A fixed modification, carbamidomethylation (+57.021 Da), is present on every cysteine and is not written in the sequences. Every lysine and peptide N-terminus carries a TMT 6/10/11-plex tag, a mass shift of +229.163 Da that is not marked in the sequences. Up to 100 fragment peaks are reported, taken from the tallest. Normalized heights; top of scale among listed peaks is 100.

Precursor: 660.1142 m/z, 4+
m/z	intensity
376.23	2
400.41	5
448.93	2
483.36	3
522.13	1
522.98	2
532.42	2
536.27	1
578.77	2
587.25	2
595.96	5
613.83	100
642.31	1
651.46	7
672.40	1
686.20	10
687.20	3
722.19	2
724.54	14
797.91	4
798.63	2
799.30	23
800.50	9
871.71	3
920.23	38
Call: IEDVLPFFPDFVTIDHFK (90%)
Modified residues: only the fixed ones
Molecular formula: C123[13C]8H191N23[15N]2O32
Precursor mass error: -0.7 ppm
Share of listed intensity explained: 88%
Backbone bonds with an ion: 5 of 17
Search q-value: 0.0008
Protein match: Vacuolar protein sorting-associated protein 18 homolog (Vps18, Q8R307)
Residues: 785-802
Precursor neutral mass: 2636.428 Da
Order not fixed by the main ion series: I1-V4, P9-K18
Identified fragments: y13^3 = 613.83, y13^2 = 920.23, b5 = 799.30, y10^2 = 724.54, b4 = 686.20, b5 13C = 800.50, y14^3 = 651.46, y11^2 = 797.91, b4 13C = 687.20, y12^2 = 871.71, y10^3 = 483.36, y11^3 = 532.42

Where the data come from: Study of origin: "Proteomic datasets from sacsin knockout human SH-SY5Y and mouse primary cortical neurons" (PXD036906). This one is from Mus musculus. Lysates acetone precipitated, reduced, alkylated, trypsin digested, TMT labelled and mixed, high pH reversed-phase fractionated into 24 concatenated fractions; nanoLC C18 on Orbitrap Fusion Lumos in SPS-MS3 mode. Digestion was done with trypsin. The method of fragmentation was CID. Fragment masses are of low resolution, good to about 0.5 m/z.